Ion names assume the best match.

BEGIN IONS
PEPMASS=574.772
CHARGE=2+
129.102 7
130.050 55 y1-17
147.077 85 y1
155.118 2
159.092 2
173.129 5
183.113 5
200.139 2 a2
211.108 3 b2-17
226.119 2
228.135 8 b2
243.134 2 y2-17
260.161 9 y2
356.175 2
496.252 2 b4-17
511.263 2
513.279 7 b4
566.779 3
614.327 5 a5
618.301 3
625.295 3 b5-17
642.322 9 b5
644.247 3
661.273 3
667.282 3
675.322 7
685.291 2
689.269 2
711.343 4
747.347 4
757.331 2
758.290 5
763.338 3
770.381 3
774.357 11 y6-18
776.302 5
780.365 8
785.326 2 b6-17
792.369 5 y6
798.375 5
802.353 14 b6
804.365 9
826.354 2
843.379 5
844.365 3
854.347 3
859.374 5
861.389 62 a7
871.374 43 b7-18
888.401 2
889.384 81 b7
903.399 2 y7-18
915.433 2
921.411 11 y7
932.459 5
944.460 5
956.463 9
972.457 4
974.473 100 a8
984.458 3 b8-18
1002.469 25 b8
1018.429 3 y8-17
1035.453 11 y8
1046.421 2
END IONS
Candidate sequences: {"LNEREC(+57.02)SIQ": 0.99}
Modified residues: carbamidomethylation on C6 | Formula: C45H77N15O18S | Calculated mass: 1147.5292 Da | Explained intensity: 79% | Protein's organism: Caenorhabditis elegans | Peptide ends: one end was not made by the enzyme | Residues whose order the peaks leave open: none

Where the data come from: The origin of the sample is Caenorhabditis elegans. The sample: strain: syp-4::ha(ie29); gfp::cosa-1(meIs8); genotype: HA-tagged SYP-4, GFP-tagged COSA-1; material: meiotic nuclei from germline; time: young adult (48 hours after L1); medium: peptone-enriched nematode growth medium with E. coli OP50; treatment: bait: anti-HA antibody (SYP-4::HA); extract: anti-HA immunoprecipitation, in-gel digestion. The protease used was chymotrypsin.